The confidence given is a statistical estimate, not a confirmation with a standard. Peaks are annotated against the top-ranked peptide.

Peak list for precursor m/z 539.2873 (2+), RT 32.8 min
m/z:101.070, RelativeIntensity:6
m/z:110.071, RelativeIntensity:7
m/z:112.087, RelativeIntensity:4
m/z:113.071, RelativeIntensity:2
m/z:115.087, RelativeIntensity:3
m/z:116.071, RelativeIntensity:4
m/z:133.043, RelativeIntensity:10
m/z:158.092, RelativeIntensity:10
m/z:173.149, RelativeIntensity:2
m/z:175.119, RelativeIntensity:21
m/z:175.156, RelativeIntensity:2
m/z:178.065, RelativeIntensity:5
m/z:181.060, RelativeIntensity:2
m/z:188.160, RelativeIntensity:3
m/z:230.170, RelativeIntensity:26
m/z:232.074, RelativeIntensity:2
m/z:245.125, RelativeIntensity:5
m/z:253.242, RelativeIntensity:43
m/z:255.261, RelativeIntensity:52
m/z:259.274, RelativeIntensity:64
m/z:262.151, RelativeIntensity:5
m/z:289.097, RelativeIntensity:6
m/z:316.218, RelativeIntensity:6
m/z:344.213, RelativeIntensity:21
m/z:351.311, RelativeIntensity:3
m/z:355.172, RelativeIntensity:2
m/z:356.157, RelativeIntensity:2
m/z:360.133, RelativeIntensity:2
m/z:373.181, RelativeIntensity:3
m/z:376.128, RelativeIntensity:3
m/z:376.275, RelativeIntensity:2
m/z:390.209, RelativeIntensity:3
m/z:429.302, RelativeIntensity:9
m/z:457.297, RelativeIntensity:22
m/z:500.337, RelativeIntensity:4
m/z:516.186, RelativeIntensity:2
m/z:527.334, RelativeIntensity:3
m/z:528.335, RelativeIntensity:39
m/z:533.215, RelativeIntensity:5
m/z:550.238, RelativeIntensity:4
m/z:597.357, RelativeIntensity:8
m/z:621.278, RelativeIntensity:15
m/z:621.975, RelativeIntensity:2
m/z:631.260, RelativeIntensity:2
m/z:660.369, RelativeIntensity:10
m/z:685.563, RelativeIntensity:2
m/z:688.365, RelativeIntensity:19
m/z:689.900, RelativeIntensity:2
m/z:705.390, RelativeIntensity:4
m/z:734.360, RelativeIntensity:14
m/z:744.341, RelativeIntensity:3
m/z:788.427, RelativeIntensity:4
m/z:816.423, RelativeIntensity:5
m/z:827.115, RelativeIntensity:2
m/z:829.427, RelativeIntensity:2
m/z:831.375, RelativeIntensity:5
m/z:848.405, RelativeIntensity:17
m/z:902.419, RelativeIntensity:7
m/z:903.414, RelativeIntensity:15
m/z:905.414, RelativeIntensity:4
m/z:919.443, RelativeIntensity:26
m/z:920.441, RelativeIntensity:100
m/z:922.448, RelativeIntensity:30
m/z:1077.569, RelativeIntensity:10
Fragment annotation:
y1 +R 175.119
y2 +S 262.151
y3 +Q 390.209
y4 +C(cam) 550.238
y5 +A 621.278
y6 +L 734.360
b1 +(tmt)-N 344.213
b2 +L 457.297
b3 +A 528.335
b4 +C(cam) 688.365
b5 +Q 816.423
y1-NH3 158.092
y2-NH3 245.125
y3-NH3 373.181
y4-NH3 533.215
a1 316.218
a2 429.302
a3 500.337
a4 660.369
a5 788.427
p 1077.569
internal AC(cam)Q 360.133
internal C(cam)QS 376.128
Q immonium 101.070
R-NH3 immonium 112.087
C(cam) immonium 133.043
cleaved tag 230.170
Peptide: (tmt)-NLAC(cam)QSR
Probability correct: 99%
Molecular formula: C40[13C]4H77N14[15N]O14S
Matched intensity: 39%
Cleavages seen: 6 of 6
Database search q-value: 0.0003
Observed mass: 1076.560 Da
Order taken from the database: none

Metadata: Sample source (organism): Mytilus galloprovincialis. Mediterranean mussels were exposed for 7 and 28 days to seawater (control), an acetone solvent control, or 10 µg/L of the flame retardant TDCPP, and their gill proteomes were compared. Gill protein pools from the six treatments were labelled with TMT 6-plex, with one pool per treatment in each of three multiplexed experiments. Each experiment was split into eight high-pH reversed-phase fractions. The sample: run type: fraction series; material: gills; mixed conditions: control, solvent control (acetone) and TDCPP 10 µg/L at 7 and 28 days; extract: high pH reversed-phase peptide fraction; fraction: fraction 4. Digest: trypsin. Instrument: LTQ Orbitrap Elite.